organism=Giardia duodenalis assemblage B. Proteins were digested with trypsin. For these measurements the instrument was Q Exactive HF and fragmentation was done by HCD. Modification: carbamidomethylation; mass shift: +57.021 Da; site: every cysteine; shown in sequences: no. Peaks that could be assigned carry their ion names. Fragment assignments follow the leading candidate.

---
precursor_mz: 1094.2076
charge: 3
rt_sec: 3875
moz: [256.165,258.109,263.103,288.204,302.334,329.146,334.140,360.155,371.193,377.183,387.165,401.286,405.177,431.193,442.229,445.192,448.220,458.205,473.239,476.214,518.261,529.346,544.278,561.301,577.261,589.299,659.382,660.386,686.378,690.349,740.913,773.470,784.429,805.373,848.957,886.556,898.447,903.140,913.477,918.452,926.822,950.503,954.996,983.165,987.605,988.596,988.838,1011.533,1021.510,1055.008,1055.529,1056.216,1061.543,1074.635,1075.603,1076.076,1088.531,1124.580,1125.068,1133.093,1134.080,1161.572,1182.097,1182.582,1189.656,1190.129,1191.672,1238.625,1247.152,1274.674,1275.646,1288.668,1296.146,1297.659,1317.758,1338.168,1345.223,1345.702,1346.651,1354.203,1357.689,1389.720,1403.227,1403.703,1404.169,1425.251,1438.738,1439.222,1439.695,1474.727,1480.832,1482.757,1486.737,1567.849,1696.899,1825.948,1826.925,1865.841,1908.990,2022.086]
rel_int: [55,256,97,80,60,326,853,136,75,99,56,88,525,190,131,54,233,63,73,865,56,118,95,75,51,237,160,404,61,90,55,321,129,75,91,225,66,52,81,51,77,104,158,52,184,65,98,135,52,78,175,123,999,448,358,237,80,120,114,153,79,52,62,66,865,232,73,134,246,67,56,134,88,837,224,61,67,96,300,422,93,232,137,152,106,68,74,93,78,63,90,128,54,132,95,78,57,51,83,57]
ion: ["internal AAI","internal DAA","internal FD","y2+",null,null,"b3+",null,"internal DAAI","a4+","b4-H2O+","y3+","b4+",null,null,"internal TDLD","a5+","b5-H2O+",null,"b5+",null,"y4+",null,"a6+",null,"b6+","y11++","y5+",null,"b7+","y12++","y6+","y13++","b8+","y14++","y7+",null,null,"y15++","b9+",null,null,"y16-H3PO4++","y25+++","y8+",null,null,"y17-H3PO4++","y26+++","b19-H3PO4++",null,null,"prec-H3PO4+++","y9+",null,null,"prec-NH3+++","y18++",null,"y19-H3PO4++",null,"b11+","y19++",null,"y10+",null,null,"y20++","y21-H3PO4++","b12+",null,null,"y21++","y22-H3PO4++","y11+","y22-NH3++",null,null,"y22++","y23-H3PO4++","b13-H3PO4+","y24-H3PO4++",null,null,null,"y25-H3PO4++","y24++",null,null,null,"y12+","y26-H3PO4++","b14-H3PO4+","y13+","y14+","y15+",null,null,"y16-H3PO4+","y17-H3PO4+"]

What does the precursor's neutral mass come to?
3279.601 Da; that is (m/z − 1.00728) times 3.

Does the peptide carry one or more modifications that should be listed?
Yes, report phosphorylation on T13.

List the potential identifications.
AFDAAITDLDKLT(ph)EESYKDSTLIMQLLR - secure, 99%